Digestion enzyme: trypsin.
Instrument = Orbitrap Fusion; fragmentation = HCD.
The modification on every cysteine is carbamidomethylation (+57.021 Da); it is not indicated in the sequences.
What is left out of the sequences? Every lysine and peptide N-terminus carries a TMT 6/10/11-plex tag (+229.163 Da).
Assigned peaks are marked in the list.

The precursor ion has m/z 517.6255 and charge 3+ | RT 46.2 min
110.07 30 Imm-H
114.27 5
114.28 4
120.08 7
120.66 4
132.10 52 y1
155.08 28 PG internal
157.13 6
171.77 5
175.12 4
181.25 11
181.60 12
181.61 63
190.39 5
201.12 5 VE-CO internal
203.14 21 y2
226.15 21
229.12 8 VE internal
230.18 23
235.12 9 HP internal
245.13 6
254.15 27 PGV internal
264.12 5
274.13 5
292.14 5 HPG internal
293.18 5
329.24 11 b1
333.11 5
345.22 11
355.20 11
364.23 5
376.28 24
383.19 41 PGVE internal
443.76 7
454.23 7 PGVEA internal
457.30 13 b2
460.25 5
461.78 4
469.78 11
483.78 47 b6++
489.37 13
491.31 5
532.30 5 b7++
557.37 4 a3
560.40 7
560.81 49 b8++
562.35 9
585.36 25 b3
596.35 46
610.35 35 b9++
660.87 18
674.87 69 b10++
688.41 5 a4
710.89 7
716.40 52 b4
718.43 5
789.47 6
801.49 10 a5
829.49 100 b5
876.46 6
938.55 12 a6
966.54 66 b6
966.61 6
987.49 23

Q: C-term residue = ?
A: L/I (leucine or isoleucine).

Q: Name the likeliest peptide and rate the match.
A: VQQMIHPGVEAL (secure, 99%)

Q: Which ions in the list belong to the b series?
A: b1, b2, b3, b4, b5, b6, b7, b8, b9 and b10.

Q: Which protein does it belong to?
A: Phenylalanine--tRNA ligase beta subunit (pheT, Q8XE32), residues 520 to 531.

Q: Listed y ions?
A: y1 and y2.

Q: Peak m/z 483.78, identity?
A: At m/z 483.78: b6++, corresponding to the first 6 residues (VQQMIH), charge 2+.